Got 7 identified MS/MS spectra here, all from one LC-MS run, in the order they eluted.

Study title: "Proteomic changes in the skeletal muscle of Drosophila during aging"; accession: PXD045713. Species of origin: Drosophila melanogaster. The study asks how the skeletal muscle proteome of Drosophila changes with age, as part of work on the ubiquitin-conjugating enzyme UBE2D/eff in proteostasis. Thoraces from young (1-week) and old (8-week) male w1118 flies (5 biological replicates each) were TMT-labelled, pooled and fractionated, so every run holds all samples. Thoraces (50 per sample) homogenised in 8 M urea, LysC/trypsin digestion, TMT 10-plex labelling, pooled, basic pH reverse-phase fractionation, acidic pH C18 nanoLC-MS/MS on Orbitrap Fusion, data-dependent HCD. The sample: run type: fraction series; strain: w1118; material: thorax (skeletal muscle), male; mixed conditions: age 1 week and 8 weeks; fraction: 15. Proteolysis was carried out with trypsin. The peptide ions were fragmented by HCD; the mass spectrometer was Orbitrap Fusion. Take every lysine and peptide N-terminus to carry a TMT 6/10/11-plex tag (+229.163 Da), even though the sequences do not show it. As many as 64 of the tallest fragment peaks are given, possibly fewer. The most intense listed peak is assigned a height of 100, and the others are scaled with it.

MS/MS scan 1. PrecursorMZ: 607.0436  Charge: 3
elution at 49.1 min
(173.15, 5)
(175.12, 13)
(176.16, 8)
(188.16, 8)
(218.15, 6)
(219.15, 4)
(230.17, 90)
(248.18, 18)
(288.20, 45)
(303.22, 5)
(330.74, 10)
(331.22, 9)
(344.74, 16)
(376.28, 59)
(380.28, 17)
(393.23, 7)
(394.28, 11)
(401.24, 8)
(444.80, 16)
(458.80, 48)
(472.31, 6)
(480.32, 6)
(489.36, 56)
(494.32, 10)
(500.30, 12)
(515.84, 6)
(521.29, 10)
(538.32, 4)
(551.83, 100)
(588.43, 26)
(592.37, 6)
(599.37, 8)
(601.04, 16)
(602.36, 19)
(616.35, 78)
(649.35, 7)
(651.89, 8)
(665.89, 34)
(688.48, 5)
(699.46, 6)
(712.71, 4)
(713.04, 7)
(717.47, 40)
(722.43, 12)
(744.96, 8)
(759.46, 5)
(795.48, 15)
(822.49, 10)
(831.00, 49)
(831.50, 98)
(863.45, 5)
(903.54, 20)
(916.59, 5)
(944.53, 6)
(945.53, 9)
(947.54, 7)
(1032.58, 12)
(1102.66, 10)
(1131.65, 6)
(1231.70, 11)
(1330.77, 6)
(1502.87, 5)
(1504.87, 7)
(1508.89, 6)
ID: TKVEADEVLK
Reliability: 99%
Matched intensity: 59%
Observed mass: 1818.109 Da
Residues whose order the peaks leave open: none
What each peak is: y1 376.28; y2 489.36; y3 588.43; y4 717.47; y6 903.54; y7 1032.58; y8 1131.65; y9++ 744.96; b1 331.22; b2 688.48; b2++ 344.74; b3++ 394.28; b4 916.59; b4++ 458.80; b5++ 494.32; b6 1102.66; b6++ 551.83; b7 1231.70; b7++ 616.35; b8 1330.77; b8++ 665.89; b9++ 722.43; y4-H2O 699.46; a1 303.22; precursor-H2O+++ 601.04; cleaved tag 230.17

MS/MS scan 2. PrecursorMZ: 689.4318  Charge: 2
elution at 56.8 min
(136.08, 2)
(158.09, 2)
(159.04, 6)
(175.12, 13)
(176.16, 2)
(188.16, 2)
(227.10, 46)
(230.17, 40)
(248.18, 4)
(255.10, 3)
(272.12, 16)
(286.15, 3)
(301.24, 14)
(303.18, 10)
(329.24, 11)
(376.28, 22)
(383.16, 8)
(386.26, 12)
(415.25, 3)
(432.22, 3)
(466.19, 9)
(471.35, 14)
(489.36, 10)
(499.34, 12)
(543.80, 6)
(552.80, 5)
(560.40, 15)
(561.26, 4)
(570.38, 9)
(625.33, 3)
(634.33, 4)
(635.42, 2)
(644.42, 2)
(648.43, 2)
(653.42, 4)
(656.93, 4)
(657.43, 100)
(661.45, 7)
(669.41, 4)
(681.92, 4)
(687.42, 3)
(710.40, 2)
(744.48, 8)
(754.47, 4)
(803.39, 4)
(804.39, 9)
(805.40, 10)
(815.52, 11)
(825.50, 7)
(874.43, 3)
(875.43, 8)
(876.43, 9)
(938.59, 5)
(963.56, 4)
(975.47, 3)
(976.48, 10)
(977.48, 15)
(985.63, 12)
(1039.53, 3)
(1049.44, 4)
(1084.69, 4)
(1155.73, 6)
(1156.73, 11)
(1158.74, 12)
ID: VGIAM[Oxidation]TAIK
Reliability: 99%
Matched intensity: 53%
Observed mass: 1376.849 Da
Residues whose order the peaks leave open: none
What each peak is: y1 376.28; y2 489.36; y3 560.40; y4 661.45; b1 329.24; b2 386.26; b3 499.34; b4 570.38; y4-NH3 644.42; y5-CH4SO 744.48; y6-CH4SO 815.52; y8-CH4SO 985.63; b5-CH4SO 653.42; b6-CH4SO 754.47; b7-CH4SO 825.50; b8-CH4SO 938.59; a1 301.24; a3 471.35; precursor-CH4SO++ 657.43; cleaved tag 230.17

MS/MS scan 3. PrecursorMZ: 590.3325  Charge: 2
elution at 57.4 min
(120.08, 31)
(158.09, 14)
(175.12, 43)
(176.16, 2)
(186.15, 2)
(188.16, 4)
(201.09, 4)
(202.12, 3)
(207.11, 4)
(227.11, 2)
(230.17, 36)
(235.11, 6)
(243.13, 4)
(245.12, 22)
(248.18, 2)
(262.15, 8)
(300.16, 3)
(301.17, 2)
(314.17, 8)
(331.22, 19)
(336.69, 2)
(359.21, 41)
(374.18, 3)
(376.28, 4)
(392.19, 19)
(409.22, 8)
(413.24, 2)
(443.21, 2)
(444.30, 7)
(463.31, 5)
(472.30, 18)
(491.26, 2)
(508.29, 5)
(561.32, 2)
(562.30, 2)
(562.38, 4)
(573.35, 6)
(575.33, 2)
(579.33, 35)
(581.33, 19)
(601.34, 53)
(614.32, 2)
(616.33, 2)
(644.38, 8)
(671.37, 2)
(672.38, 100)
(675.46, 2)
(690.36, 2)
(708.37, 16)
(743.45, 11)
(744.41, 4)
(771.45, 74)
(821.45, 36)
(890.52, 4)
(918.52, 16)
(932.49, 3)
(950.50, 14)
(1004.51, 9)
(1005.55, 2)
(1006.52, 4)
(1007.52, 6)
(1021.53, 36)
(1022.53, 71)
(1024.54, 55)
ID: EIEAVFSR
Reliability: 99%
Matched intensity: 73%
Observed mass: 1178.650 Da
Residues whose order the peaks leave open: none
What each peak is: y1 175.12; y2 262.15; y3 409.22; y4 508.29; y5 579.33; y6 708.37; y7 821.45; b1 359.21; b2 472.30; b3 601.34; b4 672.38; b5 771.45; b6 918.52; b7 1005.55; y1-NH3 158.09; y2-NH3 245.12; y3-NH3 392.19; y4-NH3 491.26; y5-H2O 561.32; y5-NH3 562.30; y6-H2O 690.36; a1 331.22; a2 444.30; a3 573.35; a4 644.38; a5 743.45; a6 890.52; precursor-H2O++ 581.33; int(EA) 201.09; int(FS-CO) 207.11; int(FS) 235.11; int(IE) 243.13; int(EAV) 300.16; int(IEA) 314.17; int(IEAV) 413.24; immonium F 120.08; cleaved tag 230.17

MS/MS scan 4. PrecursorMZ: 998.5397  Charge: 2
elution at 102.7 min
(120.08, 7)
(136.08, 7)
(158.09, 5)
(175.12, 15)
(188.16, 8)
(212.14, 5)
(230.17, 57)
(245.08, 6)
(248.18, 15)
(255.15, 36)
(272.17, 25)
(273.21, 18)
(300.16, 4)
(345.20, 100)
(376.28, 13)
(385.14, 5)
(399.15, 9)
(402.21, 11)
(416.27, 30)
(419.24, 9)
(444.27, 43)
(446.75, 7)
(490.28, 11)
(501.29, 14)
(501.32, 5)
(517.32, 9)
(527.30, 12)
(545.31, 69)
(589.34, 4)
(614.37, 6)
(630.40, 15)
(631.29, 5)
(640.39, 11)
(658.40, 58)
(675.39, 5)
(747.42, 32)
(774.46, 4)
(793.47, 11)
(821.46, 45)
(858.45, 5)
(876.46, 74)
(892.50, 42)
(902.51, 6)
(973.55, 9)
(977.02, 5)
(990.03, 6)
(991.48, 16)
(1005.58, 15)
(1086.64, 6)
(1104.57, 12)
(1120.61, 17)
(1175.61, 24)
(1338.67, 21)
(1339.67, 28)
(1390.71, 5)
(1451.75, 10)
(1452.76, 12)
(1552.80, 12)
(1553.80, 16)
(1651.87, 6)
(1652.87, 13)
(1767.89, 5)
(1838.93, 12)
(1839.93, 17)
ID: DVTLYAIDEGTVAFPR
Reliability: 90%
Matched intensity: 82%
Observed mass: 1995.065 Da
Residues whose order the peaks leave open: G10-T11
What each peak is: y1 175.12; y2 272.17; y3 419.24; y4 490.28; y5 589.34; y7 747.42; y8 876.46; y9 991.48; y10 1104.57; y11 1175.61; y12 1338.67; y13 1451.75; y14 1552.80; y15 1651.87; b1 345.20; b2 444.27; b3 545.31; b4 658.40; b5 821.46; b6 892.50; b7 1005.58; b8 1120.61; y1-NH3 158.09; y2-NH3 255.15; y3-NH3 402.21; y8-H2O 858.45; b3-H2O 527.30; b4-H2O 640.39; a2 416.27; a3 517.32; a4 630.40; a5 793.47; int(DE) 245.08; int(AID) 300.16; immonium F 120.08; immonium Y 136.08; cleaved tag 230.17; y12 iso1 1339.67; y13 iso1 1452.76; y14 iso1 1553.80

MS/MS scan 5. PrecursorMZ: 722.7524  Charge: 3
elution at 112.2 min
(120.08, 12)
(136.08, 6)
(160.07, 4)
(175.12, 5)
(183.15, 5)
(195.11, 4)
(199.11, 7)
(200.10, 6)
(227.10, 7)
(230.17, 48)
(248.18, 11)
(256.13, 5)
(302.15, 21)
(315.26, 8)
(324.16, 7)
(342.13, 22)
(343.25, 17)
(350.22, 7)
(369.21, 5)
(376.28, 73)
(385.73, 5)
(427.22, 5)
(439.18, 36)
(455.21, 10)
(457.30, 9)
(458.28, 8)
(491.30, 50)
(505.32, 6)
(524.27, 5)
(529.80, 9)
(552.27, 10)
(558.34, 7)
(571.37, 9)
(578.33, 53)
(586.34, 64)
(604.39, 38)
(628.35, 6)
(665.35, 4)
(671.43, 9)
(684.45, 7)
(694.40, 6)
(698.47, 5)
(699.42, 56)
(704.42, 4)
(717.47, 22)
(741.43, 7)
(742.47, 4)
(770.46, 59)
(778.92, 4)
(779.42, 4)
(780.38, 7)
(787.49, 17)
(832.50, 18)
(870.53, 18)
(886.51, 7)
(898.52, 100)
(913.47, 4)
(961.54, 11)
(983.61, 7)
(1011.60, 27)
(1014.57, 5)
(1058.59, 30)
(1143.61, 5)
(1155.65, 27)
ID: INELAQLPPEDLIDK
Reliability: 99%
Matched intensity: 81%
Observed mass: 2165.235 Da
Residues whose order the peaks leave open: none
What each peak is: y1 376.28; y2 491.30; y3 604.39; y4 717.47; y5 832.50; y6 961.54; y7 1058.59; y7++ 529.80; y8 1155.65; y8++ 578.33; b1 343.25; b2 457.30; b3 586.34; b4 699.42; b5 770.46; b6 898.52; b7 1011.60; a1 315.26; a3 558.34; a4 671.43; a5 742.47; a6 870.53; a7 983.61; int(PP) 195.11; int(PE-CO) 199.11; int(AQ) 200.10; int(PE) 227.10; int(PPE) 324.16; int(PED) 342.13; int(PPED) 439.18; int(PEDL) 455.21; int(PPEDL) 552.27; int(PPEDLI) 665.35; cleaved tag 230.17

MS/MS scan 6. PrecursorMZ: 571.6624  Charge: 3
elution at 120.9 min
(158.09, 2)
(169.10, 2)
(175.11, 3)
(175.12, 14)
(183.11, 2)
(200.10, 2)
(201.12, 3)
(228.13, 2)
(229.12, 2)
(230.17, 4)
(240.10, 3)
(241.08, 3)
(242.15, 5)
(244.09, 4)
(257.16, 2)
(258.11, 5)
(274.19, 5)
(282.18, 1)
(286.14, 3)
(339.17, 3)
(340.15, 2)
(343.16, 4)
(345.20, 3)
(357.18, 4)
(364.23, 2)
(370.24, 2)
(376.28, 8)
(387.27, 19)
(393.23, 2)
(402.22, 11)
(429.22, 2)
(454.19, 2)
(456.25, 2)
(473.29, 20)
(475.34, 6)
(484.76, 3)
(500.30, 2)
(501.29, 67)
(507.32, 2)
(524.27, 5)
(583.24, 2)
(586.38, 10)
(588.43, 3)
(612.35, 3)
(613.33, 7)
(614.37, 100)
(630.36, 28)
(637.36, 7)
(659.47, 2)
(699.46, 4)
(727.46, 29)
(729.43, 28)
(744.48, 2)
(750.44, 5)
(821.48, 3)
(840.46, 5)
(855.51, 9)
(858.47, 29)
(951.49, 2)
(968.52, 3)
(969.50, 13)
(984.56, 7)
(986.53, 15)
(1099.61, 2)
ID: DGVLLQEVQDLVR
Reliability: 99%
Matched intensity: 87%
Observed mass: 1711.965 Da
Residues whose order the peaks leave open: Q9-D10
What each peak is: y1 175.12; y2 274.19; y3 387.27; y5 630.36; y6 729.43; y7 858.47; y8 986.53; y9 1099.61; b1 345.20; b2 402.22; b3 501.29; b4 614.37; b5 727.46; b6 855.51; b7 984.56; y1-NH3 158.09; y2-NH3 257.16; y3-NH3 370.24; y5-H2O 612.35; y5-NH3 613.33; y7-H2O 840.46; y8-H2O 968.52; y8-NH3 969.50; y8-H2O++ 484.76; a3 473.29; a4 586.38; a5 699.46; int(EV-CO) 201.12; int(VQ) 228.13; int(EV) 229.12; int(QE-H2O) 240.10; int(LQ) 242.15; int(QD) 244.09; int(QE) 258.11; int(QEV-H2O) 339.17; int(VQD) 343.16; int(QEV) 357.18; int(VQDL) 456.25; cleaved tag 230.17

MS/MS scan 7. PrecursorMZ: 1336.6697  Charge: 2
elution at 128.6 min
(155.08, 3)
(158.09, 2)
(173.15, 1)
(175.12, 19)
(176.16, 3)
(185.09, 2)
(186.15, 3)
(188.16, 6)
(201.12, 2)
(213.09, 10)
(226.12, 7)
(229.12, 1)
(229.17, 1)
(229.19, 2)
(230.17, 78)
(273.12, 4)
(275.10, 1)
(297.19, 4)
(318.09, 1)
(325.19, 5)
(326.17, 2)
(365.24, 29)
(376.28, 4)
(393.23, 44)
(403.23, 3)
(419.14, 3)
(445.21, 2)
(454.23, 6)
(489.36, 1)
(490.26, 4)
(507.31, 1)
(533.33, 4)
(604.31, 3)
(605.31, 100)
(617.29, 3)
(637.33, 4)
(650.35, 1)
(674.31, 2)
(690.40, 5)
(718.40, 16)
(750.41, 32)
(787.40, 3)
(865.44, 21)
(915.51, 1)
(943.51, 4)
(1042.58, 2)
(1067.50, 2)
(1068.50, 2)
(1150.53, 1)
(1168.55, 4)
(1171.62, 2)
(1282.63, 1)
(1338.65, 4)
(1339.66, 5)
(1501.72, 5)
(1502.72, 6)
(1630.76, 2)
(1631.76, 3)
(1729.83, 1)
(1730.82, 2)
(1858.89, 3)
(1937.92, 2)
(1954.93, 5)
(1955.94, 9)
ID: YPDIPGAVEYGITSDDLFSLDR
Reliability: 99%
Matched intensity: 91%
Observed mass: 2671.325 Da
Residues whose order the peaks leave open: P2-D3, P5-A7, G11-I12, S14-D15, L20-D21
What each peak is: y1 175.12; y3 403.23; y4 490.26; y5 637.33; y6 750.41; y7 865.44; y9 1067.50; y10 1168.55; y12 1338.65; y13 1501.72; y14 1630.76; y15 1729.83; y18 1954.93; b1 393.23; b3 605.31; b4 718.40; b7 943.51; b8 1042.58; b9 1171.62; y1-NH3 158.09; y2-NH3 273.12; y10-H2O 1150.53; y18-NH3 1937.92; a1 365.24; a4 690.40; a7 915.51; int(PG) 155.08; int(PD-CO) 185.09; int(SL) 201.12; int(PD) 213.09; int(PGA) 226.12; int(DI) 229.12; int(SDD) 318.09; int(PGAV) 325.19; int(PDI) 326.17; int(TSDD) 419.14; int(PGAVE) 454.23; int(PGAVEY) 617.29; cleaved tag 230.17; y9 iso1 1068.50; y12 iso1 1339.66; y13 iso1 1502.72; y14 iso1 1631.76; y15 iso1 1730.82; y18 iso1 1955.94